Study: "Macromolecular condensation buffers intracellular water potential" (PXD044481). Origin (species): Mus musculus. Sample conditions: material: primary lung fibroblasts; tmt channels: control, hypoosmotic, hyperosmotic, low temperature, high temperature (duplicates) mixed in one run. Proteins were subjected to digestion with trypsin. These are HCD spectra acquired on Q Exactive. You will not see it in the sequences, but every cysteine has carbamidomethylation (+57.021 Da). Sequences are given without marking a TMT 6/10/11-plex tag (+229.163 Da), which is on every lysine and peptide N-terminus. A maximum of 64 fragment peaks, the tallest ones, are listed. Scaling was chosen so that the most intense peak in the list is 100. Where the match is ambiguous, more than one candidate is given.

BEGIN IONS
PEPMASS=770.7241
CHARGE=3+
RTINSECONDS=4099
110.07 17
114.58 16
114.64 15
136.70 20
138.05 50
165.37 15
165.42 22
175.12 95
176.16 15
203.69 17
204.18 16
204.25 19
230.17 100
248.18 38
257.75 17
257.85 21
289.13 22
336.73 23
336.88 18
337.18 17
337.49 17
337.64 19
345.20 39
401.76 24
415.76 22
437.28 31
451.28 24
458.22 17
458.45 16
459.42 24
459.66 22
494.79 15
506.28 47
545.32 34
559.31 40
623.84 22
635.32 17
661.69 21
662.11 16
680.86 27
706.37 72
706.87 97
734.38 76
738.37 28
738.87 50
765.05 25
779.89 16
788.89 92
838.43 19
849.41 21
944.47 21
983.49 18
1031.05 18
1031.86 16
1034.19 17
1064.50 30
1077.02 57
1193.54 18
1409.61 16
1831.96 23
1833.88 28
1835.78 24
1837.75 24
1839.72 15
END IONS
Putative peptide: DKQASEENTDVETVMR
Confidence in the match: 99%
PTMs: only the fixed ones | Calculated mass: 2309.1575 Da | Error: -3.0 ppm | Share of listed intensity explained: 44% | Bond coverage: 12 of 15 | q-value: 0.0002 | Source protein: Supervillin (Svil, Q8K4L3) | Residues: 993-1008 | Protein's organism: Mus musculus | Precursor neutral mass: 2309.150 Da | Residues whose order the peaks leave open: K2-Q3, T13-M15
Assignments: [(175.12, "y1+"), (230.17, "tag ion"), (289.13, "y2-NH3+"), (345.20, "b1+"), (415.76, "b3++"), (451.28, "b4++"), (494.79, "b5++"), (506.28, "y4+"), (559.31, "b6++"), (623.84, "b7++"), (635.32, "y5+"), (680.86, "b8++"), (734.38, "y6+"), (765.05, "precursor-NH3+++"), (779.89, "b10-H2O++"), (788.89, "b10++"), (838.43, "b11++"), (849.41, "y7+"), (944.47, "b13-H2O++"), (983.49, "y15++"), (1064.50, "y9+"), (1193.54, "y10+"), (1409.61, "y12+")]